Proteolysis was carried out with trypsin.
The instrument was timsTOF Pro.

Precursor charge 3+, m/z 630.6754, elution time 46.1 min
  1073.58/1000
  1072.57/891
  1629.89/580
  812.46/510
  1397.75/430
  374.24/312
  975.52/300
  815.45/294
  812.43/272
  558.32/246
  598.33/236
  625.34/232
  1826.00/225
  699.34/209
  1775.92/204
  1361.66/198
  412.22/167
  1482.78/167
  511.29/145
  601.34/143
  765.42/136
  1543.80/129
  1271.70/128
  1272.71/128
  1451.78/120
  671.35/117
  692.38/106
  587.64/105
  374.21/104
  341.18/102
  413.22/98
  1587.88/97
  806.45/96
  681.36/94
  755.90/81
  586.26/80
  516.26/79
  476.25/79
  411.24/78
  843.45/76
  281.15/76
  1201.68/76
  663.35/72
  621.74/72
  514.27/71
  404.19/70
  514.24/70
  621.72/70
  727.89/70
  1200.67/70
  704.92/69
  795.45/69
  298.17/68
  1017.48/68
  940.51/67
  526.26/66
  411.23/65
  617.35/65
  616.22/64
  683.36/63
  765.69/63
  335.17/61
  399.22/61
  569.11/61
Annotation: 374.24 y4, 511.29 y5 +H, 598.33 y6 +S, 812.46 y8 +LT, 975.52 y9 +Y, 1072.57 y10 +P, 1200.67 y11 +K, 1271.70 y12 +A, 1629.89 y16, 815.45 y16++, 681.36 y7-H2O, 341.18 y7-H2O++, 727.89 y14-NH3++, 755.90 y15-H2O++, 806.45 y16-H2O++, 374.21 PYL internal, 699.34 PYLTSH internal, 1073.58 y10 M+1, 1201.68 y11 M+1, 1272.71 y12 M+1
Ranked matches:
1. LM[+15.9949]TGSIAKPYLTSHIGGK [99%]
Error: -2.0 ppm
Matched intensity: 52%
Bond coverage: 9 of 17
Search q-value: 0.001
Source protein: Uncharacterized LOC116054692 (LOC116054692, A0A8C9Y2M6)
Observed mass: 1889.004 Da
Residues the ladder does not order: L1-M2, T3-I6, L11-T12, I15-K18